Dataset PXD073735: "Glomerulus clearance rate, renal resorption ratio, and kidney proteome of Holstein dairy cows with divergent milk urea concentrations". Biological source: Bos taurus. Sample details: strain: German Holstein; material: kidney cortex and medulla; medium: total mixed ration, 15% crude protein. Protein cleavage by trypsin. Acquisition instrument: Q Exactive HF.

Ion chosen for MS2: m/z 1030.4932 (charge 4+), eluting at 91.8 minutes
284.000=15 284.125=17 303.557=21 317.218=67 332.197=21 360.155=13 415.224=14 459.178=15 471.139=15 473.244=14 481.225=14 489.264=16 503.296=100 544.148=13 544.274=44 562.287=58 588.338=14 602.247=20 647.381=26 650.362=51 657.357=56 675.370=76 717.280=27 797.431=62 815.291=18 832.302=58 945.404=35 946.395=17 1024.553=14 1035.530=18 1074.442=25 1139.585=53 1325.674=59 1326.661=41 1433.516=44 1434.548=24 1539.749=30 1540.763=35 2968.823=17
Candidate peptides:
1) FLATEIPDFNQDDLEEDDVFLLDVWDQVFFWIGK (confidence 0.90)
Bonds covered: 11 of 33
Species: Bos taurus
Precursor neutral mass: 4117.944 Da
Peak identities: 317.218 y3, 332.197 b3, 360.155 int PDF, 481.225 int FFW, 503.296 y4, 544.274 b5-H2O, 562.287 b5, 650.362 y5, 657.357 b6-H2O, 675.370 b6, 717.280 int PDFNQD, 797.431 y6, 1024.553 y8, 1139.585 y9, 1325.674 y10, 1539.749 y12, 1540.763 y12 13C